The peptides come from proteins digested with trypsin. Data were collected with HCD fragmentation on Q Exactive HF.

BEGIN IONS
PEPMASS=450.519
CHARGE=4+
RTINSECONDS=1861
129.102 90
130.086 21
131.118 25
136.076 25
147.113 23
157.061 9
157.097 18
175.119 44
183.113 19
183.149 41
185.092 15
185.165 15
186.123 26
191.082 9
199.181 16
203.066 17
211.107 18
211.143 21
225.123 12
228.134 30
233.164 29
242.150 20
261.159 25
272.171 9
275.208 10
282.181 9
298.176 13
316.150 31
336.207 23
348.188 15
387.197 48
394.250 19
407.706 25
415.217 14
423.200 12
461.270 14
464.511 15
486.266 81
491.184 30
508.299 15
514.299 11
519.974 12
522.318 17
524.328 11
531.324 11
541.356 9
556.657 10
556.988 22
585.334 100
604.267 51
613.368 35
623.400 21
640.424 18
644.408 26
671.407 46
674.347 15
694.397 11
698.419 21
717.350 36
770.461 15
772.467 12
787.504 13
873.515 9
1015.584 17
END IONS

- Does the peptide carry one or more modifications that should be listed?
  No modifications to list.

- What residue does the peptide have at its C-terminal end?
  K (lysine).

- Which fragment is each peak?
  [(147.113, "y1+"), (275.208, "y2+"), (531.324, "y4+"), (644.408, "y5+"), (772.467, "y6+"), (873.515, "y7+"), (1015.584, "y9+"), (508.299, "y9++"), (613.368, "y11++"), (519.974, "y14+++"), (242.150, "b2+"), (514.299, "b10++"), (129.102, "y1-H2O+"), (130.086, "y1-NH3+"), (770.461, "y14-H2O++"), (225.123, "b2-NH3+")]

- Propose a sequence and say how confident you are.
  IQFGKPIAATQLQQKK (0.99)